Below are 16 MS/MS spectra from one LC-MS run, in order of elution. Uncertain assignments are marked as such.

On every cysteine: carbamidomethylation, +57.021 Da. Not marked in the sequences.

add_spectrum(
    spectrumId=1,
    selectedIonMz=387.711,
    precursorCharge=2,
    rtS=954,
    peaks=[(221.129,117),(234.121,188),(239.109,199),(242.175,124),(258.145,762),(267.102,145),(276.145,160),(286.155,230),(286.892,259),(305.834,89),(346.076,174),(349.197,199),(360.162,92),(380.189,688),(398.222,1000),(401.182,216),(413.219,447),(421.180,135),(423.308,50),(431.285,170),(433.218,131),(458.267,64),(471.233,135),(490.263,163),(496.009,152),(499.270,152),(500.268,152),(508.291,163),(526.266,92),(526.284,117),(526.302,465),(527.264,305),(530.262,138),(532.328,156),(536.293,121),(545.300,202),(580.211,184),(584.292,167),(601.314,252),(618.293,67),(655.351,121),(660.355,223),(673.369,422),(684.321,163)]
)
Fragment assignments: none made
Sequence: no peptide assigned

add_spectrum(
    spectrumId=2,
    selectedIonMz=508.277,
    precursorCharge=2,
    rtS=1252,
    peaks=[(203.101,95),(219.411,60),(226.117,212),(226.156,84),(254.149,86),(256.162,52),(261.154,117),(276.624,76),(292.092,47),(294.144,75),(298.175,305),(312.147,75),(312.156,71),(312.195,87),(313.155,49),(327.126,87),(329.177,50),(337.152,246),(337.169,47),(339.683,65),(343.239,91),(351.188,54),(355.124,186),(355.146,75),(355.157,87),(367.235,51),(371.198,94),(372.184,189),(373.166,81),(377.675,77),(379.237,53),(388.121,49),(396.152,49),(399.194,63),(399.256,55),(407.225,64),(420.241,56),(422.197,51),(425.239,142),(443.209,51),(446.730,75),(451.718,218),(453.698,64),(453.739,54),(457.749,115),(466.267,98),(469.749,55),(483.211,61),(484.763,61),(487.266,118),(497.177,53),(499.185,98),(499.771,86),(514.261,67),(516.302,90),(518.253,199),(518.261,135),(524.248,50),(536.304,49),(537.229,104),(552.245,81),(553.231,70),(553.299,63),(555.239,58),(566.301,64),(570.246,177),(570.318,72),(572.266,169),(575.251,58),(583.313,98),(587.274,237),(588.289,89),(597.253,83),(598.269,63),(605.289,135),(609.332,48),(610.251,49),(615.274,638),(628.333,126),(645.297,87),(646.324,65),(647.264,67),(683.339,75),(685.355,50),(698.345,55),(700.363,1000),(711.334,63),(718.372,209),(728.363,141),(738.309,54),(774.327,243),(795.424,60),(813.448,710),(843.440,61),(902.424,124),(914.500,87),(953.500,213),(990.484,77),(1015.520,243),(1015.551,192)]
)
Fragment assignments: none made
Sequence: no peptide assigned

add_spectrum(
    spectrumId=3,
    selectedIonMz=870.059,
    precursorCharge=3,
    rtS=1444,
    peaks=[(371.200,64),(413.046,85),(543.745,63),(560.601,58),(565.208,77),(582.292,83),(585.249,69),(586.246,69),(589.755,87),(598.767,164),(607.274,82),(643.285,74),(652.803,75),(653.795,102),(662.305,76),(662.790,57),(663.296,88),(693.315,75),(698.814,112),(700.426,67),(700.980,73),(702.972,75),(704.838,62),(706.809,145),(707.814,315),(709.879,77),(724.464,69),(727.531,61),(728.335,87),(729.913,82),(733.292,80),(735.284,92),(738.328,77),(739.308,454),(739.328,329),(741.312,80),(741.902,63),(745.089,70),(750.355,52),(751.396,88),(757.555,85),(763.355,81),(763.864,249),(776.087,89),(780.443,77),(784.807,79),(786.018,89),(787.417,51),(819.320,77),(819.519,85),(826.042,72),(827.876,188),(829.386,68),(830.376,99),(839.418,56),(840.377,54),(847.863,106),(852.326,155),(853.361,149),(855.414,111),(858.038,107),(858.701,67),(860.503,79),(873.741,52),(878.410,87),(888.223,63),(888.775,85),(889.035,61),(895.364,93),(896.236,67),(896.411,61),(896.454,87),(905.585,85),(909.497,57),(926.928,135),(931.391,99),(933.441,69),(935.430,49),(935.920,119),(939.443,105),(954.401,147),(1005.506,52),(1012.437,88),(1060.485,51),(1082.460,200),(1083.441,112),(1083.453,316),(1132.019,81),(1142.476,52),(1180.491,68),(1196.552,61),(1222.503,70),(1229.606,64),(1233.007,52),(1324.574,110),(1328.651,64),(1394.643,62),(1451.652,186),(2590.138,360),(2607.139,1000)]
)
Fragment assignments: none made
Sequence: unidentified
Seems to contain ions of: EDTCARPTPGAGAQIETNPGNCYK [z=3] - 733.292 = b6 | 738.328 = y6 | 931.391 = b8 | 1082.460 = y9 | 1394.643 = y12 | 1451.652 = y13

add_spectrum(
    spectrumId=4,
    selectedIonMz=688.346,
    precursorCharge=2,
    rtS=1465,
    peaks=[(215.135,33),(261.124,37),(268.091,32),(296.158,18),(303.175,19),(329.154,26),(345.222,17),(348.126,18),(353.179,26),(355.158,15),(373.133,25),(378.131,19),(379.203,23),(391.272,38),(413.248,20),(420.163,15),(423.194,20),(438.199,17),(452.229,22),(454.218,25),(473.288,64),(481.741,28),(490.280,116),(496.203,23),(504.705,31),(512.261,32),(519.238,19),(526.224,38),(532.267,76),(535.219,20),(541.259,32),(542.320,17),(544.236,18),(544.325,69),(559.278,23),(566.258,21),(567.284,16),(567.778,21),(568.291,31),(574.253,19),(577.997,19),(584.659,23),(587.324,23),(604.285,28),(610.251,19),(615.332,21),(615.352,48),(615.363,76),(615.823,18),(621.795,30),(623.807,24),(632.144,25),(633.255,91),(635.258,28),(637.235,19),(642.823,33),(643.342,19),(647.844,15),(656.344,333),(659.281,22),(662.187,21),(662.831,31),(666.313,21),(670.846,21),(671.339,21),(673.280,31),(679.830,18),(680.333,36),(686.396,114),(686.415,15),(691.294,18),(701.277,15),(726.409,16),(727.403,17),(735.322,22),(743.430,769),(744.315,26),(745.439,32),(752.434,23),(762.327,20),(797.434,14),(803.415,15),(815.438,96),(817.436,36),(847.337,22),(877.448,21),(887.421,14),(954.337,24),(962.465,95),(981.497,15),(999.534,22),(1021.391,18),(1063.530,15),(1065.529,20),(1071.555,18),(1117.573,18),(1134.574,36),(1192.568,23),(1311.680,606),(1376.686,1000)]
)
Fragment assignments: 490.280 = y4 | 743.430 = y6 +PR | 261.124 = b2 +M[+15.9949]L | 633.255 = b6 | 726.409 = y6-NH3 | 666.313 = b7-CH4SO | 519.238 = b10-NH3 2+ | 656.344 = precursor-CH4SO 2+ | 679.830 = precursor-NH3 2+
Sequence: M[+15.9949]LAADDPRPAFR 65%
Probably co-isolated: ELATM[+15.9949]EAAAQAVR [z=2] - 345.222 = y3 | 686.396 = y7 | 691.294 = b6 | 815.438 = y8

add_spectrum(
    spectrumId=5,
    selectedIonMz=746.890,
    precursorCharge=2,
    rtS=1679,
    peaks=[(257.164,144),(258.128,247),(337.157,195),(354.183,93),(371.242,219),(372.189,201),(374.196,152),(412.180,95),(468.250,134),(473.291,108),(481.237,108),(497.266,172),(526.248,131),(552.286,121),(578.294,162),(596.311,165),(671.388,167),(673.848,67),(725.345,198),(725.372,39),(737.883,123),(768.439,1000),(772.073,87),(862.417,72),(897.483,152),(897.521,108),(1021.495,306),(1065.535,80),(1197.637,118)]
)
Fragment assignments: 371.242 = y3 +PVR | 671.388 = y6 +QAT | 768.439 = y7 +P | 897.483 = y8 +E | 412.180 = b5 | 596.311 = b7 +AL | 725.345 = b8 +E | 1021.495 = b11 +PQA | 257.164 = y2-NH3 | 497.266 = y9-NH3 2+ | 673.848 = y13-H2O 2+ | 578.294 = b7-H2O | 737.883 = precursor-H2O 2+ | 468.250 = int(LEPQ)
Sequence: AGPADALEPQATPVR 55%; alternatively AGPAGELEPQATPVR 35%
Different peptides fit this precursor.

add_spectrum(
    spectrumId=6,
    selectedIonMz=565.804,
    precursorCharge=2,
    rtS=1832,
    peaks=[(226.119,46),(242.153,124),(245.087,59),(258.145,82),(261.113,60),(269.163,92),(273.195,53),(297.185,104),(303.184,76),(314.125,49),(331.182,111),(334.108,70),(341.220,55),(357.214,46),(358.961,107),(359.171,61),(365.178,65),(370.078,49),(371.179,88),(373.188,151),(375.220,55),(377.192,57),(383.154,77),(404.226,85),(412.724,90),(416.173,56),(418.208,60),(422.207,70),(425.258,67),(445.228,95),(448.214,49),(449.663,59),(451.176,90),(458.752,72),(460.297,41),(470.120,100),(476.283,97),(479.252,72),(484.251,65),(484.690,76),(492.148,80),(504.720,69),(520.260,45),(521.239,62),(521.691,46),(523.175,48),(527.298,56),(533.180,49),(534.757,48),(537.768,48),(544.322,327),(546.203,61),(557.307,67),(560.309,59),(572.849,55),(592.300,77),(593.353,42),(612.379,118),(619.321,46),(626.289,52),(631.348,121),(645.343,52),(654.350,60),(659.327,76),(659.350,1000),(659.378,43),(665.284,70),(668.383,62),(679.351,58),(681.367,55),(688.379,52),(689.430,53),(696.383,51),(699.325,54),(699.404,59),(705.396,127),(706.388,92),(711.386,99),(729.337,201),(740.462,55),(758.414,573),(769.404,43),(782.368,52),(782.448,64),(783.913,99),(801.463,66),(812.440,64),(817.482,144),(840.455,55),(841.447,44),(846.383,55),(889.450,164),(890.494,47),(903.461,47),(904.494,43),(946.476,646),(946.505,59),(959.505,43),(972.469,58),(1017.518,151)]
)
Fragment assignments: none made
Sequence: no peptide assigned

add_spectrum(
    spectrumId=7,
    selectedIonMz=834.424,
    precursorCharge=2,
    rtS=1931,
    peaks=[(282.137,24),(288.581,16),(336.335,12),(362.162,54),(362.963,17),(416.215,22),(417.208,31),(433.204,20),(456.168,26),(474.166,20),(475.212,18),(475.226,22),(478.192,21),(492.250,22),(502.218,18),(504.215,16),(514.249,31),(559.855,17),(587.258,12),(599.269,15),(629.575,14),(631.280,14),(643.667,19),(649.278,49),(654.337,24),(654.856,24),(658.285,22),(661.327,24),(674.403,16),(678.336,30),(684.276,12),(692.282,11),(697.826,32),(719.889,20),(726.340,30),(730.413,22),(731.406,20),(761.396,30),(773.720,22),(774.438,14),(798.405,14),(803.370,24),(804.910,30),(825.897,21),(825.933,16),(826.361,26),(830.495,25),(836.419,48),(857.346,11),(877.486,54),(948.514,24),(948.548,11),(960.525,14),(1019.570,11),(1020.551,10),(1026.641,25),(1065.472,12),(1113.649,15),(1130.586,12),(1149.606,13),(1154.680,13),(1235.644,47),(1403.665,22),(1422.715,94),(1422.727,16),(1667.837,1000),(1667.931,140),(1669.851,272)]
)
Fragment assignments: 730.413 = y6 | 877.486 = y7 +F | 948.514 = y8 +A | 1019.570 = y9 +A | 1235.644 = y11 +SE | 362.162 = b3 +FVD | 433.204 = b4 +A | 649.278 = b6 +SE | 1422.715 = b13 | 1130.586 = y10-H2O | 1403.665 = y13-H2O | 502.218 = b5-H2O | 631.280 = b6-H2O | 825.897 = precursor-NH3 2+ | 1667.837 = precursor
Sequence: FVDASEAAFNKELAR 90%

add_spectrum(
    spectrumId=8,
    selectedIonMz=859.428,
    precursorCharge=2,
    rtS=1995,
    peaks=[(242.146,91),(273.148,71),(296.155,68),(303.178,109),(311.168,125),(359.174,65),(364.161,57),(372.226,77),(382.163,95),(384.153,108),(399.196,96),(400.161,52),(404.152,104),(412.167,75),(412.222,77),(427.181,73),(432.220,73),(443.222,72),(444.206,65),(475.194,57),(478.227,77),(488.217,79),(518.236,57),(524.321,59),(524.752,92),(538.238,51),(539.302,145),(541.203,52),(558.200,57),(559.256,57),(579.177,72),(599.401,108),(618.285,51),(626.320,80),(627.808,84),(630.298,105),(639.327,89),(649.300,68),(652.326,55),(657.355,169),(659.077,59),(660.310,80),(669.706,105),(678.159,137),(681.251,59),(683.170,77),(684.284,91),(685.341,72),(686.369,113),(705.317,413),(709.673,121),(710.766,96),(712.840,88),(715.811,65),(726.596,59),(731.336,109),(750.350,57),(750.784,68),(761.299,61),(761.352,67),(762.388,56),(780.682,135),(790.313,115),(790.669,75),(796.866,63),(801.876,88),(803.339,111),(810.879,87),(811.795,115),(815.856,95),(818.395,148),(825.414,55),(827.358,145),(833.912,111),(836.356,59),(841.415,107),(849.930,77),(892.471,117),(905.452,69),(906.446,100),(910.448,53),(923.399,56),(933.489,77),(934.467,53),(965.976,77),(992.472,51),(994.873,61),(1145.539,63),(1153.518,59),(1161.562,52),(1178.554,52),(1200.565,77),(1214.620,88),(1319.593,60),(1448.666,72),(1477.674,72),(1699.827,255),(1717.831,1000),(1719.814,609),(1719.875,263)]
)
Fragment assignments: none made
Sequence: unidentified

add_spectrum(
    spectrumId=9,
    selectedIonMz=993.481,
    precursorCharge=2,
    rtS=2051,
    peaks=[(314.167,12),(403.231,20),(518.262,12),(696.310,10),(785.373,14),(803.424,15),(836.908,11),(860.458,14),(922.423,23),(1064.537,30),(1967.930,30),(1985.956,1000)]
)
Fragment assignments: 403.231 = y3 +VER | 518.262 = y4 +D | 803.424 = y7 +ALT | 860.458 = y8 +G | 1064.537 = y10 +GF | 836.908 = y16 2+ | 314.167 = b3 +IAE | 785.373 = b8 | 922.423 = b9 +H | 1985.956 = precursor
Sequence: IAEAAAEEHGFGALTDVER 90%

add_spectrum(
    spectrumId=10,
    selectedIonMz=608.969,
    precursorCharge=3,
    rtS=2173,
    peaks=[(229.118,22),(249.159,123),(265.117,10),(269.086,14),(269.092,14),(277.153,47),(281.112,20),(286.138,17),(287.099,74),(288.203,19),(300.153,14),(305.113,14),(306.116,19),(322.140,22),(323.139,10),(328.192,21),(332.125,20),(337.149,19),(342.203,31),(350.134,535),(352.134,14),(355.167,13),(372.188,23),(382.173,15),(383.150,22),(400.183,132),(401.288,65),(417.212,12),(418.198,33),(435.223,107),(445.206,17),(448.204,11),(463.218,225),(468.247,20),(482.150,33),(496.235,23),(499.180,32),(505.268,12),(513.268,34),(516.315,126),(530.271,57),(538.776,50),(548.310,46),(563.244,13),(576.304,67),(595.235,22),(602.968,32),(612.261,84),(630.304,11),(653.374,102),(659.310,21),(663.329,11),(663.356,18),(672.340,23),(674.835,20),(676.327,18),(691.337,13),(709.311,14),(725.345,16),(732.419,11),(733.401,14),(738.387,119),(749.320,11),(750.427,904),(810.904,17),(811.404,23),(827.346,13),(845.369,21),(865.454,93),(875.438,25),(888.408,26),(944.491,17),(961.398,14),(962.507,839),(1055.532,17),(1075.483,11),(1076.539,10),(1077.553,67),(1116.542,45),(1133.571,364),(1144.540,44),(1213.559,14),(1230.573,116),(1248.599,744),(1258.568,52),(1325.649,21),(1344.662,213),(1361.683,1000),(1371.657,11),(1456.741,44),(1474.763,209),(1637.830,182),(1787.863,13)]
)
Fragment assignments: none made
Sequence: no reliable match
Seems to contain ions of: GEYIIDGNPDPHDILR [z=3] - 288.203 = y2 | 350.134 = b3 | 401.288 = y3 | 463.218 = b4 | 516.315 = y4 | 576.304 = b5 | 653.374 = y5 | 750.427 = y6 | 865.454 = y7 | 962.507 = y8 | 1133.571 = y10 | 1248.599 = y11 | 1361.683 = y12 | 1474.763 = y13 | 1637.830 = y14

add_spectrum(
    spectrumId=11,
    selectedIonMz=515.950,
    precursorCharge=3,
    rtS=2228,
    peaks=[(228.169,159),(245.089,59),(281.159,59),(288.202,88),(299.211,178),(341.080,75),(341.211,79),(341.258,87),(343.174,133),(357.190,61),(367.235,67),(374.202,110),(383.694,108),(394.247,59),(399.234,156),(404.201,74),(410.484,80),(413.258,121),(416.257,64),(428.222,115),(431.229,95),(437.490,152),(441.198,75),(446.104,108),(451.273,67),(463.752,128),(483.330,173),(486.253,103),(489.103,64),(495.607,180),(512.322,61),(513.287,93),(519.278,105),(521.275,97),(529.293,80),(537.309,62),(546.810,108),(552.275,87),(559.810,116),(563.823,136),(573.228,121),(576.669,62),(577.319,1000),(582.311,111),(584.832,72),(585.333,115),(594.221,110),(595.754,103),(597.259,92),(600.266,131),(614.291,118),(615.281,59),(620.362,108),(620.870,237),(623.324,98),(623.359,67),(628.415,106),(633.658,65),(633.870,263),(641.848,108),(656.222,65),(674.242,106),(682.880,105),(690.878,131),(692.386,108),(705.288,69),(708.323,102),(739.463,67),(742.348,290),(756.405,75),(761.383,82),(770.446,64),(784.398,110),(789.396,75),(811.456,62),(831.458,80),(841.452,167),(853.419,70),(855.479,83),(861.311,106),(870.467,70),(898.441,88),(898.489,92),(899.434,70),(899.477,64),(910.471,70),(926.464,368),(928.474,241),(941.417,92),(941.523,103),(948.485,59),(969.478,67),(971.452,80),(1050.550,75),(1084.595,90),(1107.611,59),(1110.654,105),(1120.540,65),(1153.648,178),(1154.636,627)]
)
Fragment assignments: 521.275 = y5 | 948.485 = y9 | 228.169 = b2 +VK | 299.211 = b3 +A | 483.330 = b5 +LA | 513.287 = b10 2+ | 1153.648 = b12 +AG | 577.319 = b12 2+ | 633.870 = b13 2+ +L | 690.878 = b14 2+ +N | 789.396 = y7-NH3 | 357.190 = int(ARE) | 428.222 = int(AARE)
Sequence: VKALADAAREAGLNF 99%

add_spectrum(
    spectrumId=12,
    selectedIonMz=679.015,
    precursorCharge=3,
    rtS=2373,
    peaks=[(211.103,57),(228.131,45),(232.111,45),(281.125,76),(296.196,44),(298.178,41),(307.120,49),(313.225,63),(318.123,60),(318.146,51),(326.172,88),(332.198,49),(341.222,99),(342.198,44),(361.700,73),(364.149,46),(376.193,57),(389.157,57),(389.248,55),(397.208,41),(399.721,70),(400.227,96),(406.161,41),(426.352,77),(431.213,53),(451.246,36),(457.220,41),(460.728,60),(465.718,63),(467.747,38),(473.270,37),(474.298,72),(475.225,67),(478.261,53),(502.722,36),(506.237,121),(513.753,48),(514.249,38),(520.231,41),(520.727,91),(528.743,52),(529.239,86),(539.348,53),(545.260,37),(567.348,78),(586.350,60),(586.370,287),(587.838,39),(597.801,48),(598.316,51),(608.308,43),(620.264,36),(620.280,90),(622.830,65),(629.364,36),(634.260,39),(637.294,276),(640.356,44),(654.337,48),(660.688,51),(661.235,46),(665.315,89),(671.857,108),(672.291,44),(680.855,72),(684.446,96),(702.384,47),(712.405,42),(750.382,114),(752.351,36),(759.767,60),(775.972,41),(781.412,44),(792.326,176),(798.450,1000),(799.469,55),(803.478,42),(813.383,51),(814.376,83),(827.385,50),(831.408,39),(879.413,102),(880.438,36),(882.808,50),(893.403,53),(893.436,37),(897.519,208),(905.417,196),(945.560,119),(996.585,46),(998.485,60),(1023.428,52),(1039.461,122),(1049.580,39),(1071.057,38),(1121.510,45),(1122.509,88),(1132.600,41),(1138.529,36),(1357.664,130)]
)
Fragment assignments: 586.370 = y6 | 798.450 = y8 +PD | 897.519 = y9 +V | 996.585 = y10 +V | 637.294 = b5 | 750.382 = b6 +I | 879.413 = b7 +E | 1039.461 = b8 +C | 520.231 = b8 2+ | 1138.529 = b9 +V | 342.198 = y7-H2O 2+ | 781.412 = y8-NH3 | 620.264 = b5-NH3 | 431.213 = b7-H2O 2+ | 1121.510 = b9-NH3 | 296.196 = int(VVP) | 326.172 = int(PDL) | 341.222 = int(LAGV) | 397.208 = int(PDLA)
Sequence: QHIEEIECVVPDLAGVAR 90%

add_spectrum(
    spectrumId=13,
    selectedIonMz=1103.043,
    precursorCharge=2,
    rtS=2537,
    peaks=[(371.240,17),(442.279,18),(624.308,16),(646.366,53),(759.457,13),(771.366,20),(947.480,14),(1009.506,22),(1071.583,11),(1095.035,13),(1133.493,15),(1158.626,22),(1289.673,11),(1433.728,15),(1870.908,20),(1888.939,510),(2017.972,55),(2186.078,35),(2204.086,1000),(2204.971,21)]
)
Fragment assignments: none made
Sequence: no confident match
Seems to contain ions of: SVEPPNFGSMSPTNIGFAPVR [z=2] - 371.240 = y3 | 442.279 = y4 | 646.366 = y6 | 771.366 = b7 | 1133.493 = b11 | 1158.626 = y11 | 1289.673 = y12 | 1433.728 = y14 | 1888.939 = y18 | 2017.972 = y19

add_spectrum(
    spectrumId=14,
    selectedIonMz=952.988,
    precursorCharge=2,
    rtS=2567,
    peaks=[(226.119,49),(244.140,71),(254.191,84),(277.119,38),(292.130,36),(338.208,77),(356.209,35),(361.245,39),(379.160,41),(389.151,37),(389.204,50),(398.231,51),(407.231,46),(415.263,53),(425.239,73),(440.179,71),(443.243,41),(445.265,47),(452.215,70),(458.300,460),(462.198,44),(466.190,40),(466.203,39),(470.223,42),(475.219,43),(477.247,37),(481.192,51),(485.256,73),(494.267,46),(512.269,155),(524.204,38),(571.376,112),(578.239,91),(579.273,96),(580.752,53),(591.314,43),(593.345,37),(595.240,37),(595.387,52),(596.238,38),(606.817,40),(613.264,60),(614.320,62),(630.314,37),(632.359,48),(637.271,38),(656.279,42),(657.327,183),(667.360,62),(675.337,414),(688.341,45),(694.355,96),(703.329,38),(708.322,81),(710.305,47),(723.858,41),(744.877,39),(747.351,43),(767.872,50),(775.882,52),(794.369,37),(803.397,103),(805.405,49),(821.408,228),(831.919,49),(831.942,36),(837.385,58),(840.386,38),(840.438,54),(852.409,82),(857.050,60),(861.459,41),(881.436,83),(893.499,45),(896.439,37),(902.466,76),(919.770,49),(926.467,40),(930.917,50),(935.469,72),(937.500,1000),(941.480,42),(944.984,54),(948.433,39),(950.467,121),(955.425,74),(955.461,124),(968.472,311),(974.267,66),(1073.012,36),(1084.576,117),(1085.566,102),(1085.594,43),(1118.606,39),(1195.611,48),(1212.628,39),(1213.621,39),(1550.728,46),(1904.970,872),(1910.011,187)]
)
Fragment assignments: none made
Sequence: no peptide assigned

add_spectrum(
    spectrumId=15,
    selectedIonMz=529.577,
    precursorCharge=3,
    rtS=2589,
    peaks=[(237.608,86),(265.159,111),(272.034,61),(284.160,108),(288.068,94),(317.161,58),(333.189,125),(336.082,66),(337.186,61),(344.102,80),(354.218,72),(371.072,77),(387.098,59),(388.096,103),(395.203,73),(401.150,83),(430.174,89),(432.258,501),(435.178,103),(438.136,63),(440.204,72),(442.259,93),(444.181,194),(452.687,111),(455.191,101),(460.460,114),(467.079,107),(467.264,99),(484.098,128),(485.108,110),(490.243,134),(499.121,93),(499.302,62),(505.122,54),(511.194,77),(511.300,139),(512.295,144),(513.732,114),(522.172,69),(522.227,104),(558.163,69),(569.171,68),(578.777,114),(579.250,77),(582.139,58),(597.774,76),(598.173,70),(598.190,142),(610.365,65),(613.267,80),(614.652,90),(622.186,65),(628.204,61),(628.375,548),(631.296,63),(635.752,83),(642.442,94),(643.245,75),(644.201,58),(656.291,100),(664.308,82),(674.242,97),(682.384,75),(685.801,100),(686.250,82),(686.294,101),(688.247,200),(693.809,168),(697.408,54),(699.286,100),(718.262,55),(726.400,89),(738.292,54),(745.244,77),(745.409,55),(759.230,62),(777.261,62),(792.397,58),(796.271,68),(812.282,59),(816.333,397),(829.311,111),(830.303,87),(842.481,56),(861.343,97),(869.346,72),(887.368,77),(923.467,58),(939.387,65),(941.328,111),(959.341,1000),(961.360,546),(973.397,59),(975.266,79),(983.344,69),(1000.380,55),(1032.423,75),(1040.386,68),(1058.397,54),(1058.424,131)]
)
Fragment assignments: none made
Sequence: not identified

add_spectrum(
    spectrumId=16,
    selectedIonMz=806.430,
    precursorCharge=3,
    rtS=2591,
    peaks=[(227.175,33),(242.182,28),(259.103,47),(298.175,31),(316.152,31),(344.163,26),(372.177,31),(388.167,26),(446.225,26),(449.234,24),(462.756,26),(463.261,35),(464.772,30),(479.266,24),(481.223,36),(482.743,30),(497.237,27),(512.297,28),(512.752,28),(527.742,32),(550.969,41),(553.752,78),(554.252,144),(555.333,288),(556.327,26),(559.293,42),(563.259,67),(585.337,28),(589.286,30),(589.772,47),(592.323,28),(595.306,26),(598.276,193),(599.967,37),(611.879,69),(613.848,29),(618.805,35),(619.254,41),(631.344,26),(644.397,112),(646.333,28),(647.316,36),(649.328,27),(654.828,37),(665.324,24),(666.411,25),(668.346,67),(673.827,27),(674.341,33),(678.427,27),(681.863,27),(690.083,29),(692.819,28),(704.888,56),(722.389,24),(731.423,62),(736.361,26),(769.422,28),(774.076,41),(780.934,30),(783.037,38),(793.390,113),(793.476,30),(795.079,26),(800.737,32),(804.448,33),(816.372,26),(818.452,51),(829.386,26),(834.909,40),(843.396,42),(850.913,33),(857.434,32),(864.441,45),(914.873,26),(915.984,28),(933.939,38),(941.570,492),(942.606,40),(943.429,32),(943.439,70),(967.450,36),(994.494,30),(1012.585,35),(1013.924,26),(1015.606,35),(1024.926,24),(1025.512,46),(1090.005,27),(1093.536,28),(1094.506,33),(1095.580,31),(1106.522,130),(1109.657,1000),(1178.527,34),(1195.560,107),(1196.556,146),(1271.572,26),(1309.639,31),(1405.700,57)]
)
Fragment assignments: 644.397 = y6 | 731.423 = y7 +S | 941.570 = y9 +PI | 1012.585 = y10 +A | 1109.657 = y11 +P | 555.333 = y11 2+ | 611.879 = y12 2+ +I | 316.152 = b3 +VES | 619.254 = b6 +SES | 1195.560 = b11 | 1405.700 = b13 +IP | 943.439 = b9-H2O | 1106.522 = b10-H2O | 1178.527 = b11-NH3 | 298.175 = int(PIS) | 1196.556 = b11 iso1
Sequence: VESSESLQTYAIPAPISGVIVEK 90%

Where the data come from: Sample from Caulobacter vibrioides NA1000. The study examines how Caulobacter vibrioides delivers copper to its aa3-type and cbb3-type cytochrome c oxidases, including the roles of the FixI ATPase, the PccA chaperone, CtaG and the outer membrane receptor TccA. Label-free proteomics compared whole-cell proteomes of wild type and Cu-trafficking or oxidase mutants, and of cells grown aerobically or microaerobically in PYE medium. Sample conditions: strain: NA1000; material: whole cells. The protein sample was treated with trypsin for digestion. MS instrument: timsTOF Pro.